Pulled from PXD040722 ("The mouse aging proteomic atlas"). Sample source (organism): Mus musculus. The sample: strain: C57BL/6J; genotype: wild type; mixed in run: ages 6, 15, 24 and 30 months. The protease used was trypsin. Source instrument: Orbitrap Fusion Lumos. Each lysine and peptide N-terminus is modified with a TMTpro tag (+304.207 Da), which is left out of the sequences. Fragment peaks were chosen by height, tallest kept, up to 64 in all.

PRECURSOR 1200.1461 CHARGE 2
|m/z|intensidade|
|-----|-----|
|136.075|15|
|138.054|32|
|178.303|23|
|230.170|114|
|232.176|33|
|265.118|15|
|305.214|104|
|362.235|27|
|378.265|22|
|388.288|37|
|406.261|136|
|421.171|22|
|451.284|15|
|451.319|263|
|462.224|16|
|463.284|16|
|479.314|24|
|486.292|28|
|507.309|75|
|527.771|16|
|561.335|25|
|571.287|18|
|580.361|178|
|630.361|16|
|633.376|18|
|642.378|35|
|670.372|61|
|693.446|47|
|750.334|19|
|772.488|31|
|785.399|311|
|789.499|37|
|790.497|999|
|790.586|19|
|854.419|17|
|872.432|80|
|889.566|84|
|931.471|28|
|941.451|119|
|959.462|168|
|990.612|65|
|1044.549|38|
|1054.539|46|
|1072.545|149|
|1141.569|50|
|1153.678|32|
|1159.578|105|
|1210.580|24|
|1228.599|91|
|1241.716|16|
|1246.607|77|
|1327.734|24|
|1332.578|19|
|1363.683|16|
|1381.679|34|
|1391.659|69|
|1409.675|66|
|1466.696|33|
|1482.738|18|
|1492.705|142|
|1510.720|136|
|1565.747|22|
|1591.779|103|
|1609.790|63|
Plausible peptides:
1. TTYDSSLSSYTVPLEK - 0.99
Modifications: only the fixed ones | Molecular formula: C95[13C]14H173N19[15N]4O36 | Monoisotopic mass: 2398.2765 Da | Error: +0.5 ppm | Protein: Ataxin-2-like protein (Atxn2l, Q7TQH0) | Protein's organism: Mus musculus | Observed mass: 2398.278 Da | Order not shown by the fragments: none
What each peak is: 136.075 is imm. Y; 265.118 is int. TY; 305.214 is cleaved tag; 378.265 is a1; 406.261 is b1; 451.319 is y1; 479.314 is a2; 507.309 is b2; 580.361 is y2; 642.378 is a3; 670.372 is b3; 693.446 is y3; 772.488 is y4-H2O; 785.399 is b4; 790.497 is y4; 854.419 is b5-H2O; 872.432 is b5; 889.566 is y5; 931.471 is a6; 941.451 is b6-H2O; 959.462 is b6; 990.612 is y6; 1044.549 is a7; 1054.539 is b7-H2O; 1072.545 is b7; 1141.569 is b8-H2O; 1153.678 is y7; 1159.578 is b8; 1228.599 is b9-H2O; 1246.607 is b9; 1327.734 is y9; 1381.679 is a10; 1391.659 is b10-H2O; 1409.675 is b10; 1492.705 is b11-H2O; 1510.720 is b11; 1591.779 is b12-H2O; 1609.790 is b12